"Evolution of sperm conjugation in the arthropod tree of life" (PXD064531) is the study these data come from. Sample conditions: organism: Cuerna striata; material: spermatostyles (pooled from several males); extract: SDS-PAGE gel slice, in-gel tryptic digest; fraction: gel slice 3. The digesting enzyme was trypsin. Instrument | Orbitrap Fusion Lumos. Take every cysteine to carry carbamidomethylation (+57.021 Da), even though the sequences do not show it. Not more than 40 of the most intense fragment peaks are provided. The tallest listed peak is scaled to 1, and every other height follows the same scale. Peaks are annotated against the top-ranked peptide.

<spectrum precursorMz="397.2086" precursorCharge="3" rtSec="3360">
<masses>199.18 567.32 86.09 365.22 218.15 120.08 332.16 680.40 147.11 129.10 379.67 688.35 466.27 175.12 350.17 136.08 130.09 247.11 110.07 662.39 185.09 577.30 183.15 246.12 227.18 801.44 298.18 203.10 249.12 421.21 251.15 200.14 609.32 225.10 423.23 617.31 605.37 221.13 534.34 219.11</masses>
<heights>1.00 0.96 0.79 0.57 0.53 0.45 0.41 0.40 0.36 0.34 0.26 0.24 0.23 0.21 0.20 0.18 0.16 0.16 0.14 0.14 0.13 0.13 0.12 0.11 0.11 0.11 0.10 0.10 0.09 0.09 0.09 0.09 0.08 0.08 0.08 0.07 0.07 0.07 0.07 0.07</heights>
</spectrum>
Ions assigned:
| m/z | ion |
|---|---|
| 175.12 | y1+ +R |
| 423.23 | y3+ +TF |
| 617.31 | y5+ +GH |
| 688.35 | y6+ +A |
| 801.44 | y7+ +L |
| 110.07 | H immonium |
| 120.08 | F immonium |
| 136.08 | Y immonium |
Potential peptides:
#1 QYPLAGHTFR (very strong)
Modified residues: none
Theoretical neutral mass: 1188.6040 Da
Share of listed intensity explained: 15%
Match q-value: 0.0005
Precursor neutral mass: 1188.604 Da
Stretches of unproven order: Q1-P3, G6-H7, T8-F9